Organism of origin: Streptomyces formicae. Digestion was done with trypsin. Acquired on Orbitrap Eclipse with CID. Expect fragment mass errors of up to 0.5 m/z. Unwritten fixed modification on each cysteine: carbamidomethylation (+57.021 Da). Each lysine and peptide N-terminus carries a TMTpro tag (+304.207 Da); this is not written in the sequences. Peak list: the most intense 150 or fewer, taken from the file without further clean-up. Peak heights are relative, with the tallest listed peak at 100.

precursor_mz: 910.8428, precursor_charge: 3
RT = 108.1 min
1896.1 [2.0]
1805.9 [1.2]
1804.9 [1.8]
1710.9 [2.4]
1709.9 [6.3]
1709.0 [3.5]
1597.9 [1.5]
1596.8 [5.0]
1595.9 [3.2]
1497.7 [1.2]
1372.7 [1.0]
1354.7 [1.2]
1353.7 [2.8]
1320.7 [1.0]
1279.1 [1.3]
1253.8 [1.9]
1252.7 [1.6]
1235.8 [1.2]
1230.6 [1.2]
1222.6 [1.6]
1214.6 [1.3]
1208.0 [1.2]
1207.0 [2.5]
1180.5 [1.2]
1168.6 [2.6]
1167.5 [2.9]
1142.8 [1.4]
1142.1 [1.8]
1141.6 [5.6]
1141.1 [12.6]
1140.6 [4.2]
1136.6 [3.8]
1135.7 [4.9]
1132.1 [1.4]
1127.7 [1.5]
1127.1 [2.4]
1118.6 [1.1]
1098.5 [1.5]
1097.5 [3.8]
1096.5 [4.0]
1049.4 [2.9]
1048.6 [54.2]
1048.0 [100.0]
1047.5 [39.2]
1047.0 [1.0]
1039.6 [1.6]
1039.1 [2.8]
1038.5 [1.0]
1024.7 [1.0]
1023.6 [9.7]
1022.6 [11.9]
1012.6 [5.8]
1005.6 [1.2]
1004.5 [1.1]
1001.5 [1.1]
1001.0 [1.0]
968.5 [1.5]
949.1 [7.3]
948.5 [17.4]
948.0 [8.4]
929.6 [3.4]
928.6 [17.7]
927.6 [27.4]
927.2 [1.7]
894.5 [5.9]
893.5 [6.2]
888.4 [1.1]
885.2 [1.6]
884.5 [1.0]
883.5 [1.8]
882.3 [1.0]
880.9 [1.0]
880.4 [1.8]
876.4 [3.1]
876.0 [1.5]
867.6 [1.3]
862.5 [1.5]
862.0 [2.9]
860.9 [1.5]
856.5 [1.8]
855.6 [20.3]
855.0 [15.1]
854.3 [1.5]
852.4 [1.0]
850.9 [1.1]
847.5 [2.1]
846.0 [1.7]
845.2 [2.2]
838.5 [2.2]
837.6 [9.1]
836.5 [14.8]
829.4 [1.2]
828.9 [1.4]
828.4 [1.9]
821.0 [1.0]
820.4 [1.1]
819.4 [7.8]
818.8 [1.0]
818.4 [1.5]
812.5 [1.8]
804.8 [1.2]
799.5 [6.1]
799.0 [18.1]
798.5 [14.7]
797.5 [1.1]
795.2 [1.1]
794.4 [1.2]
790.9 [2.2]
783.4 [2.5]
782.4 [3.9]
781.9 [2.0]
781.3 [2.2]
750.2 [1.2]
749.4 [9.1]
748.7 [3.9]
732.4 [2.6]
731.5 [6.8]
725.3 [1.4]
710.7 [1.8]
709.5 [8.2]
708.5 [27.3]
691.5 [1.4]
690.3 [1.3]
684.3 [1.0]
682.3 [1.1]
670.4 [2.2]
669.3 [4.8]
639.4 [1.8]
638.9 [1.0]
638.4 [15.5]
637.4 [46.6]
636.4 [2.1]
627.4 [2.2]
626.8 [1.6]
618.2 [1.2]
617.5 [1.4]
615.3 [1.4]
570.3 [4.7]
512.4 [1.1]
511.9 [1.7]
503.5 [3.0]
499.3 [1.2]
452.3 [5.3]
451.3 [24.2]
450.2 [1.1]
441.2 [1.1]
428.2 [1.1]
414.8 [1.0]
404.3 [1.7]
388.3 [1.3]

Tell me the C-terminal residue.
That is lysine (K).

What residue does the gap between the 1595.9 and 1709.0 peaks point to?
A difference of 113.1 is observed; it matches leucine or isoleucine (L/I), residue mass 113.1.

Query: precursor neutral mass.
By the relation M = (m/z − 1.00728) × 3, M is 2729.507 Da.

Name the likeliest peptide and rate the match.
- VVNNPVPDLDEVLWQAWK, near certain

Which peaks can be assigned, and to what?
y1: 451.3
y1 M+1: 452.3
b2: 503.5
y2: 637.4
y2 M+1: 638.4
y3: 708.5
y3 M+1: 709.5
b4: 731.5
b4 M+1: 732.4
b11^2: 749.4
b12^2: 798.5
y4-17: 819.4
y4-17 M+1: 820.4
y4: 836.5
y4 M+1: 837.6
b13^2: 855.0
y12-18^2: 893.5
b6: 927.6
b6 M+1: 928.6
b14^2: 948.5
y5: 1022.6
y5 M+1: 1023.6
b16^2: 1048.0
y15-18^2: 1048.6
y6: 1135.7
y6 M+1: 1136.6
b17^2: 1140.6
b12: 1595.9
b13: 1709.0

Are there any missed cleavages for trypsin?
Missed cleavages: none.

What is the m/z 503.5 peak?
m/z 503.5 represents b2, namely the first 2 residues (VV), charge 1+.

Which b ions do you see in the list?
b2, b4, b6, b11, b12, b13, b14, b16 and b17.